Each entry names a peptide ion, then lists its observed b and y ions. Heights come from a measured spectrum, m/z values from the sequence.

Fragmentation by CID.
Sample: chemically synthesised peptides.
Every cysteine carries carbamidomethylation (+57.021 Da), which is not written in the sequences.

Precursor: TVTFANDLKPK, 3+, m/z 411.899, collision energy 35
147.113 = 0.001 <y1+>
201.123 = 0.099 <b2+>
243.176 = 0.029 <y4++>
244.166 = 0.008 <y2+>
300.689 = 0.001 <y5++>
302.171 = 0.008 <b3+>
357.711 = 0.003 <y6++>
372.261 = 0.014 <y3+>
393.229 = 0.019 <y7++>
449.239 = 0.001 <b4+>
466.764 = 0.026 <y8++>
485.345 = 0.005 <y4+>
517.287 = 1.000 <y9++>
520.277 = 0.002 <b5+>
544.293 = 0.002 <b10++>
566.822 = 0.008 <y10++>
600.372 = 0.002 <y5+>
634.320 = 0.001 <b6+>
714.414 = 0.003 <y6+>
749.346 = 0.002 <b7+>
785.452 = 0.005 <y7+>
862.430 = 0.001 <b8+>
932.520 = 0.001 <y8+>

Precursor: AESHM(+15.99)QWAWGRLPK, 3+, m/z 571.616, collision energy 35
201.087 = 0.060 <b2+>
213.093 = 0.013 <b4++>
244.166 = 0.086 <y2+>
257.179 = 0.005 <y4++>
288.119 = 0.056 <b3+>
357.250 = 0.044 <y3+>
378.729 = 0.195 <y6++>
414.248 = 0.069 <y7++>
425.178 = 0.070 <b4+>
443.679 = 0.099 <b7++>
479.198 = 0.189 <b8++>
507.288 = 0.066 <y8++>
513.351 = 0.060 <y4+>
570.372 = 0.005 <y5+>
600.748 = 0.015 <b10++>
644.835 = 0.183 <y10++>
678.799 = 0.047 <b11++>
700.272 = 0.101 <b6+>
713.364 = 0.178 <y11++>
735.341 = 0.094 <b12++>
756.452 = 1.000 <y6+>
756.880 = 1.000 <y12++>
783.867 = 0.088 <b13++>
821.401 = 0.039 <y13++>
827.489 = 0.137 <y7+>
886.351 = 0.049 <b7+>
957.388 = 0.137 <b8+>
1013.568 = 0.018 <y8+>
1141.626 = 0.002 <y9+>
1143.468 = 0.007 <b9+>
1200.489 = 0.003 <b10+>

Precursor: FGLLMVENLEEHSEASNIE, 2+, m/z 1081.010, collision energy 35
318.181 = 0.009 <b3+>
375.187 = 0.038 <y3+>
431.265 = 0.032 <b4+>
462.219 = 0.110 <y4+>
533.257 = 0.145 <y5+>
562.306 = 0.054 <b5+>
629.283 = 0.005 <y11++>
661.374 = 0.103 <b6+>
662.299 = 0.042 <y6+>
686.305 = 0.008 <y12++>
706.848 = 0.015 <b12++>
749.331 = 0.038 <y7+>
750.364 = 0.045 <b13++>
750.826 = 0.045 <y13++>
790.417 = 0.086 <b7+>
814.885 = 0.228 <b14++>
886.390 = 0.108 <y8+>
893.919 = 0.149 <b16++>
904.460 = 0.032 <b8+>
950.941 = 1.000 <b17++>
978.965 = 0.016 <y17++>
1015.433 = 0.123 <y9+>
1017.544 = 0.108 <b9+>
1144.475 = 0.185 <y10+>
1146.586 = 0.083 <b10+>
1257.559 = 0.062 <y11+>
1275.629 = 0.064 <b11+>
1371.602 = 0.078 <y12+>
1412.688 = 0.073 <b12+>
1499.720 = 0.102 <b13+>
1500.645 = 0.171 <y13+>
1599.713 = 0.086 <y14+>
1628.762 = 0.609 <b14+>
1699.800 = 0.559 <b15+>
1730.754 = 0.034 <y15+>
1786.832 = 0.271 <b16+>
1843.838 = 0.004 <y16+>
1900.875 = 0.039 <b17+>